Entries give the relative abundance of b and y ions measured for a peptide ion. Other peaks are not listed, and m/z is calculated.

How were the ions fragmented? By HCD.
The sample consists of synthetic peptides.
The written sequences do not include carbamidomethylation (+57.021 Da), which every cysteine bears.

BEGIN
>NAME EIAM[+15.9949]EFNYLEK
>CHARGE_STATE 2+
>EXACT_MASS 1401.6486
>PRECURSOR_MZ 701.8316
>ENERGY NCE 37
peak	Mass	Intensity	annotation
1	147.113	93.6	y1+
2	243.134	87.4	b2+
3	276.155	100.0	y2+
4	314.171	14.7	b3+
5	389.239	88.9	y3+
6	552.303	66.8	y4+
7	666.346	57.1	y5+
8	813.414	72.3	y6+
9	942.457	97.8	y7+
10	1089.492	12.9	y8+
11	1160.529	26.3	y9+
END

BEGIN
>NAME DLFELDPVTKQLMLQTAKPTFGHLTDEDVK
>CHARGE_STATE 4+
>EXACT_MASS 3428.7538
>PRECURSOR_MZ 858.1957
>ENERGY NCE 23
peak	Mass	Intensity	annotation
1	147.113	36.0	y1+
2	229.118	73.7	b2+
3	246.181	87.5	y2+
4	376.187	27.6	b3+
5	505.229	46.2	b4+
6	643.835	22.2	b11++
7	679.833	14.1	y12++
8	700.377	29.2	b12++
9	765.897	20.7	b13++
10	822.439	14.8	b14++
11	829.923	29.2	y15++
12	893.952	13.6	y16++
13	899.814	89.1	y24+++
14	938.156	61.9	y25+++
15	975.851	32.3	y26+++
16	1016.014	31.9	y18++
17	1018.865	49.3	y27+++
18	1062.201	100.0	b28+++
19	1067.888	17.5	y28+++
20	1358.659	20.7	y12+
21	1362.725	24.3	b24++
22	1399.747	16.2	b12+
23	1530.787	18.6	b13+
END

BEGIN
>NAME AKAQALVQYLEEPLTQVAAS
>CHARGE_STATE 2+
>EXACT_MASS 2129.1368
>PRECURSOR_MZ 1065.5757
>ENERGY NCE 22
peak	Mass	Intensity	annotation
1	177.087	0.7	y2+
2	200.139	2.7	b2+
3	248.124	0.6	y3+
4	271.176	0.9	b3+
5	347.193	5.1	y4+
6	399.235	2.7	b4+
7	470.272	3.3	b5+
8	475.251	9.4	y5+
9	576.299	7.6	y6+
10	583.356	9.9	b6+
11	682.425	24.8	b7+
12	721.388	0.8	b13++
13	777.930	2.0	b14++
14	786.436	47.8	y8+
15	810.483	16.4	b8+
16	828.454	3.8	b15++
17	892.483	27.8	b16++
18	915.478	16.2	y9+
19	942.017	87.2	b17++
20	973.547	16.7	b9+
21	977.536	84.0	b18++
22	1013.054	100.0	b19++
23	1044.521	10.8	y10+
24	1086.631	15.3	b10+
25	1157.605	9.6	y11+
26	1215.673	17.3	b11+
27	1320.668	6.5	y12+
28	1344.716	35.5	b12+
29	1448.727	7.4	y13+
30	1547.795	2.0	y14+
31	1554.853	5.1	b14+
32	1655.900	2.5	b15+
END

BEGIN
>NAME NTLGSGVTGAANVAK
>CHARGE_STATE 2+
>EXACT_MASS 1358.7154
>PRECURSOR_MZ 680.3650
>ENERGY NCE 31
peak	Mass	Intensity	annotation
1	147.113	6.5	y1+
2	216.098	51.4	b2+
3	218.150	10.6	y2+
4	317.218	5.4	y3+
5	329.182	14.5	b3+
6	386.203	6.9	b4+
7	431.261	12.5	y4+
8	473.235	2.5	b5+
9	502.298	11.9	y5+
10	530.257	3.7	b6+
11	572.820	2.2	y13++
12	573.336	8.1	y6+
13	629.325	2.1	b7+
14	630.357	30.8	y7+
15	731.405	66.6	y8+
16	830.473	12.0	y9+
17	887.495	33.6	y10+
18	974.527	31.6	y11+
19	1031.548	100.0	y12+
20	1144.632	24.9	y13+
END

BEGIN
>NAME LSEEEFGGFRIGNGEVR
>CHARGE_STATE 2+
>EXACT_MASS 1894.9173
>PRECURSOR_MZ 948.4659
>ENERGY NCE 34
peak	Mass	Intensity	annotation
1	175.119	66.5	y1+
2	201.123	14.3	b2+
3	274.187	100.0	y2+
4	330.166	6.6	b3+
5	403.230	2.7	y3+
6	459.209	12.9	b4+
7	460.251	7.6	y4+
8	552.799	5.8	y10++
9	574.294	6.5	y5+
10	581.310	7.2	y11++
11	588.251	5.3	b5+
12	631.316	26.8	y6+
13	654.844	38.8	y12++
14	719.365	25.8	y13++
15	744.400	25.1	y7+
16	783.887	29.6	y14++
17	848.408	6.1	y15++
18	891.924	3.9	y16++
19	1152.532	9.0	b10+
20	1265.616	3.3	b11+
21	1622.745	33.4	b15+
22	1721.813	5.6	b16+
END

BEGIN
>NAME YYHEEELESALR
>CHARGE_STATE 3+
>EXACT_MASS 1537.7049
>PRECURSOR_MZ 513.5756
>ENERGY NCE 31
peak	Mass	Intensity	annotation
1	175.119	18.3	y1+
2	180.124	0.8	y3++
3	223.640	3.2	y4++
4	288.203	14.3	y2+
5	297.121	0.3	b4++
6	327.134	0.4	b2+
7	344.703	1.0	y6++
8	359.240	18.2	y3+
9	361.643	2.6	b5++
10	426.164	7.8	b6++
11	446.272	100.0	y4+
12	464.193	11.7	b3+
13	482.706	1.6	b7++
14	547.227	0.7	b8++
15	575.315	67.0	y5+
16	593.235	8.5	b4+
17	606.796	1.9	y10++
18	688.399	9.1	y6+
19	722.278	15.6	b5+
20	851.321	44.8	b6+
21	964.405	10.6	b7+
22	1075.527	0.9	y9+
23	1093.447	1.2	b8+
END

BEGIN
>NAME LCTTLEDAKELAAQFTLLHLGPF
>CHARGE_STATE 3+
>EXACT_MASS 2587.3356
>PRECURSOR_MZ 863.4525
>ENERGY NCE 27
peak	Mass	Intensity	annotation
1	166.086	5.0	y1+
2	263.139	72.8	y2+
3	274.122	100.0	b2+
4	320.160	20.2	y3+
5	375.170	19.8	b3+
6	433.245	13.7	y4+
7	449.263	3.8	y8++
8	476.217	15.5	b4+
9	522.797	6.1	y9++
10	570.303	57.0	y5+
11	581.276	4.7	b10++
12	586.827	5.2	y10++
13	589.301	15.5	b5+
14	637.818	5.7	b11++
15	673.337	7.5	b12++
16	683.388	46.6	y6+
17	708.856	13.4	b13++
18	718.344	15.5	b6+
19	772.885	20.3	b14++
20	796.472	40.4	y7+
21	833.371	9.7	b7+
22	842.975	13.2	y15++
23	846.419	18.7	b15++
24	878.493	14.0	y16++
25	896.943	5.8	b16++
26	897.519	92.4	y8+
27	904.408	12.7	b8+
28	936.007	21.6	y17++
29	1000.528	48.9	y18++
30	1044.588	90.1	y9+
31	1057.070	23.8	y19++
32	1078.556	13.6	b19++
33	1107.594	39.2	y20++
34	1158.118	76.4	y21++
35	1161.546	20.1	b10+
36	1163.609	16.4	b21++
37	1172.646	29.8	y10+
38	1238.133	7.3	y22++
39	1243.683	30.1	y11+
40	1274.630	7.8	b11+
41	1314.720	19.7	y12+
42	1345.667	13.4	b12+
43	1416.704	8.4	b13+
END

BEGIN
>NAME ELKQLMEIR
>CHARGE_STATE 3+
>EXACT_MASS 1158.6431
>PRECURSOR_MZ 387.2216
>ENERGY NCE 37
peak	Mass	Intensity	annotation
1	175.119	77.2	y1+
2	209.126	0.4	y3++
3	243.134	4.2	b2+
4	250.147	0.3	b4++
5	274.647	0.3	y4++
6	288.203	100.0	y2+
7	417.246	88.0	y3+
8	499.287	7.5	b4+
9	548.286	37.4	y4+
10	612.372	1.5	b5+
11	661.370	8.2	y5+
12	789.429	5.4	y6+
END

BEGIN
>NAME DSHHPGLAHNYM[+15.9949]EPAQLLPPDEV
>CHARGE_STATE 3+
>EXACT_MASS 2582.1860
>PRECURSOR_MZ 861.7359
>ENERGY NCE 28
peak	Mass	Intensity	annotation
1	118.086	0.8	y1+
2	340.125	2.6	b3+
3	459.209	8.5	y4+
4	477.184	8.3	b4+
5	556.261	100.0	y5+
6	669.345	1.8	y6+
7	688.794	1.4	b12++
8	753.315	7.2	b13++
9	801.841	1.7	b14++
10	815.379	1.0	b8+
11	837.360	6.0	b15++
12	901.389	32.4	b16++
13	952.438	1.0	b9+
14	957.931	28.1	b17++
15	1014.473	16.7	b18++
16	1376.580	0.9	b12+
END

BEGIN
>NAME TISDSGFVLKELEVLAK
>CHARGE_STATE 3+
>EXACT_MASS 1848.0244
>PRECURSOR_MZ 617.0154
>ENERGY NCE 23
peak	Mass	Intensity	annotation
1	147.113	0.3	y1+
2	215.139	15.3	b2+
3	218.150	0.4	y2+
4	302.171	0.9	b3+
5	331.234	0.2	y3+
6	417.198	0.2	b4+
7	430.302	0.3	y4+
8	465.287	0.2	y8++
9	559.345	0.2	y5+
10	571.363	0.1	y10++
11	644.897	0.1	y11++
12	672.429	0.2	y6+
13	673.408	0.9	y12++
14	716.924	3.4	y13++
15	774.438	3.8	y14++
16	801.472	0.5	y7+
17	817.954	100.0	y15++
18	874.496	1.2	y16++
19	929.567	0.4	y8+
20	1042.651	0.4	y9+
21	1141.719	0.1	y10+
END

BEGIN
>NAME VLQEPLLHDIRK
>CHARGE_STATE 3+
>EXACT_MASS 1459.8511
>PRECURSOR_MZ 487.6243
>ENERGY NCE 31
peak	Mass	Intensity	annotation
1	147.113	4.4	y1+
2	213.160	31.5	b2+
3	303.214	3.9	y2+
4	334.696	8.4	y5++
5	341.218	3.4	b3+
6	391.238	8.5	y6++
7	416.298	42.5	y3+
8	447.780	5.2	y7++
9	465.774	1.6	b8++
10	496.306	100.0	y8++
11	531.325	17.8	y4+
12	560.827	18.8	y9++
13	624.857	40.6	y10++
14	668.384	32.6	y5+
15	681.399	38.8	y11++
16	781.468	19.2	y6+
17	894.552	5.2	y7+
18	991.605	44.1	y8+
19	1120.647	7.0	y9+
END